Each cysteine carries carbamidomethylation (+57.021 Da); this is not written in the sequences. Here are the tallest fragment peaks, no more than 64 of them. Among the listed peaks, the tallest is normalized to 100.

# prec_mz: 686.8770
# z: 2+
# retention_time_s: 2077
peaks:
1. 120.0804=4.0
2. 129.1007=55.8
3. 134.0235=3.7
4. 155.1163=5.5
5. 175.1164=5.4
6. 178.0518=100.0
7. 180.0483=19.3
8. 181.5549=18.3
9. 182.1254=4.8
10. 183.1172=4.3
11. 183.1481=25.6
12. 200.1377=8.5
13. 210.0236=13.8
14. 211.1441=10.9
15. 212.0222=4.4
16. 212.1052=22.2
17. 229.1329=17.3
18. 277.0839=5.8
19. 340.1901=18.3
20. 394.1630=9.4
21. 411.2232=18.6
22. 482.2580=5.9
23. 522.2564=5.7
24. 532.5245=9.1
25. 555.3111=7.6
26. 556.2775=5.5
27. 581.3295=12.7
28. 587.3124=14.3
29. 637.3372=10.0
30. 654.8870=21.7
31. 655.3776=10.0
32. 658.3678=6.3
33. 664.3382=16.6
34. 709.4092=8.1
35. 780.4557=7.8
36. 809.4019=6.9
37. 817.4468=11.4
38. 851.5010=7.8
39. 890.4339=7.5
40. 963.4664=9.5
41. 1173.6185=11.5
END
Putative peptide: KAPLEAVAAKM(ox)EV
Confidence: 99%
Next best: -
Modifications: oxidation on M11 | Chemical formula: C60H105N15O19S | Theoretical neutral mass: 1371.7432 Da | Precursor error: -2.7 ppm | Share of listed intensity explained: 18% | Bond coverage: 6 of 12 | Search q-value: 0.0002 | Organism: Homo sapiens | Order taken from the database: K1-A2, P3-L4, E5-V7, M11-V13
Ions assigned: 394.16 (y3+), 522.26 (y4+), 664.34 (y6+), 963.47 (y9+), 1173.62 (y11+), 587.31 (y11++), 200.14 (b2+), 780.46 (b8+), 851.50 (b9+), 182.13 (b2-H2O+), 555.31 (b11-NH3++)

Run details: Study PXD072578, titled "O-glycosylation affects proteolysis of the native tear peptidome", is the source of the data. This sample is of Homo sapiens origin. These peptides were analyzed without prior protease digestion. The spectra come from Orbitrap Eclipse, and fragmentation was by HCD.